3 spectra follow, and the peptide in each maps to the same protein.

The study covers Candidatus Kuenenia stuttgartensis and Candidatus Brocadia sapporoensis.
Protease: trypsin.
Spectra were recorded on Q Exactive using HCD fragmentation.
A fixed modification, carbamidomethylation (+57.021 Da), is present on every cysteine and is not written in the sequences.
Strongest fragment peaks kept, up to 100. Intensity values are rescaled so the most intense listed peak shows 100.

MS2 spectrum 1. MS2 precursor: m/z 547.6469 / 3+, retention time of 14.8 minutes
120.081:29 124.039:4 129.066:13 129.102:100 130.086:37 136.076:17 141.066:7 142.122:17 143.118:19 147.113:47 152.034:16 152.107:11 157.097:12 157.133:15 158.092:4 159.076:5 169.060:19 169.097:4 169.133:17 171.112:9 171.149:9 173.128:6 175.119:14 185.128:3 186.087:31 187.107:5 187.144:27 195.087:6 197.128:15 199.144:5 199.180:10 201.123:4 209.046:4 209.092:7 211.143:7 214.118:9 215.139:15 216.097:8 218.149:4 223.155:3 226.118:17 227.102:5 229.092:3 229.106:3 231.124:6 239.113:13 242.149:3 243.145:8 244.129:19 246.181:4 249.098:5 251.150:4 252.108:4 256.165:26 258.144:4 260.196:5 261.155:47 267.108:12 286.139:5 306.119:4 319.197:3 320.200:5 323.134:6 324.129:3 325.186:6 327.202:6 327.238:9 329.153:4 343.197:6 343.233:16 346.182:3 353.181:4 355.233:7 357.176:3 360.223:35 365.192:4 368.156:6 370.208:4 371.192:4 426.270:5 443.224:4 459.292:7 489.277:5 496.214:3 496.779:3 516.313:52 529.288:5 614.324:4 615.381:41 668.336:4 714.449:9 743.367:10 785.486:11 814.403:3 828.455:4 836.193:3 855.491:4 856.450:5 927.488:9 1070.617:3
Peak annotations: 147.113 is y1 +K | 261.155 is y2 +N | 360.223 is y3 +V | 459.292 is y4 +V | 516.313 is y5 +G | 615.381 is y6 +V | 714.449 is y7 +V | 785.486 is y8 +A | 1070.617 is y11 +DGI | 215.139 is b2 +LT | 443.224 is b4 +NN | 743.367 is b7 +KDG | 856.450 is b8 +I | 927.488 is b9 +A | 129.102 is y1-H2O | 130.086 is y1-NH3 | 243.145 is y2-H2O | 244.129 is y2-NH3 | 343.197 is y3-NH3 | 197.128 is b2-H2O | 668.336 is b6-H2O | 187.144 is a2 | 828.455 is a8 | 242.149 is int(GIA) | 256.165 is int(VVG) | 286.139 is int(DGI) | 327.202 is int(AVVG) | 355.233 is int(VVGV) | 357.176 is int(DGIA) | 370.208 is int(GVVN)
Putative peptide: LTNNKDGIAVVGVVNK (prob. 0.99)

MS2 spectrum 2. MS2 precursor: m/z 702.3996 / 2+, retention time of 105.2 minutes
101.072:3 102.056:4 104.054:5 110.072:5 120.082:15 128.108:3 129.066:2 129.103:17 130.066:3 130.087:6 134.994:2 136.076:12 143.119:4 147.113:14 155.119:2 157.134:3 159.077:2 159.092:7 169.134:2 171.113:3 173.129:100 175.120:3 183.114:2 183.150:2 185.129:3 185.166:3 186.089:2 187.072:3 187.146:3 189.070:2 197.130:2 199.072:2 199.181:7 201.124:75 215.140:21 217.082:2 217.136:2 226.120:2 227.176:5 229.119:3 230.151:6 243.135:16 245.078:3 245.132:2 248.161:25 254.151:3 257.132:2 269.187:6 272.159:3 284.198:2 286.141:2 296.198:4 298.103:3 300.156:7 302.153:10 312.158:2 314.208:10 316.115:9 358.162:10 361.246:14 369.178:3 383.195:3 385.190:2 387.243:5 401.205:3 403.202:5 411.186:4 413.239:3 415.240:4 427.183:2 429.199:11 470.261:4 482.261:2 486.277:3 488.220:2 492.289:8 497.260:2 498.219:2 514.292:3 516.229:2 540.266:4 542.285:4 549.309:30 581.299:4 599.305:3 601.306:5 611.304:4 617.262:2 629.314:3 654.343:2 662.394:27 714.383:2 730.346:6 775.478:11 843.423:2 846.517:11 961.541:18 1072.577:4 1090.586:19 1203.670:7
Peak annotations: 147.113 is y1 +K | 248.161 is y2 +T | 361.246 is y3 +I | 492.289 is y4 +M | 549.309 is y5 +G | 662.394 is y6 +L | 775.478 is y7 +I | 846.517 is y8 +A | 961.541 is y9 +D | 1090.586 is y10 +E | 1203.670 is y11 +I | 201.124 is b2 +SL | 314.208 is b3 +I | 629.314 is b6 +EDA | 129.103 is y1-H2O | 130.087 is y1-NH3 | 230.151 is y2-H2O | 1072.577 is y10-H2O | 183.114 is b2-H2O | 296.198 is b3-H2O | 540.266 is b5-H2O | 611.304 is b6-H2O | 173.129 is a2 | 143.119 is int(LG-CO) | 157.134 is int(AI-CO) | 159.077 is int(DA-CO) | 171.113 is int(LG) | 185.129 is int(AI) | 187.072 is int(DA) | 187.146 is int(IT-CO) | 189.070 is int(GM) | 197.130 is int(IT-H2O) | 199.181 is int(LI-CO) | 215.140 is int(IT) | 217.082 is int(ED-CO) | 217.136 is int(MI-CO) | 227.176 is int(LI) | 243.135 is int(IE) | 245.078 is int(ED) | 245.132 is int(MI) | 284.198 is int(ILG) | 298.103 is int(EDA-H2O) | 300.156 is int(DAI) | 302.153 is int(LGM) | 316.115 is int(EDA) | 358.162 is int(IED) | 403.202 is int(GMIT) | 413.239 is int(DAIL) | 415.240 is int(ILGM) | 429.199 is int(IEDA) | 102.056 is Imm-E | 104.054 is Imm-M
Putative peptide: SLIEDAILGMITK (prob. 0.99)

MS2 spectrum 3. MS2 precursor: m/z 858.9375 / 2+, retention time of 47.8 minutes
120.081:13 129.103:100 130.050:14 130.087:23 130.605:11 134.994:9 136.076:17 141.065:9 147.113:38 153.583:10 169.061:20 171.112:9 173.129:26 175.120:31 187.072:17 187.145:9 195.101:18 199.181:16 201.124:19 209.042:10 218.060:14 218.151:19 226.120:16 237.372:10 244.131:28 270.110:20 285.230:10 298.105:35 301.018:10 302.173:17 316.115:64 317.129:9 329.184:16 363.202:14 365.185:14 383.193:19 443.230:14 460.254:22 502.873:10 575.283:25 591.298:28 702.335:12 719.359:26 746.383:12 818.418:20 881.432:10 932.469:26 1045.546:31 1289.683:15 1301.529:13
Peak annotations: 147.113 is y1 +K | 218.151 is y2 +A | 460.254 is y4 +NQ | 591.298 is y5 +M | 719.359 is y6 +Q | 818.418 is y7 +V | 932.469 is y8 +N | 1045.546 is y9 +L | 187.072 is b2 +EG | 316.115 is b3 +E | 129.103 is y1-H2O | 130.087 is y1-NH3 | 201.124 is y2-NH3 | 329.184 is y3-NH3 | 443.230 is y4-NH3 | 702.335 is y6-NH3 | 169.061 is b2-H2O | 298.105 is b3-H2O | 881.432 is b8-H2O | 244.131 is int(DK)
Putative peptide: EGEIDKLNVQMNQAK (prob. 0.99)

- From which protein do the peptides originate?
  Zinc ribbon domain protein (KsCSTR_46720, Q1PW64, Kuenenia stuttgartiensis).

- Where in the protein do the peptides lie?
  EGEIDKLNVQMNQAK (71-85), SLIEDAILGMITK (105-117), LTNNKDGIAVVGVVNK (182-197).

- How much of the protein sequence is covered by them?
  Coverage: 44 of 242 residues, 18%.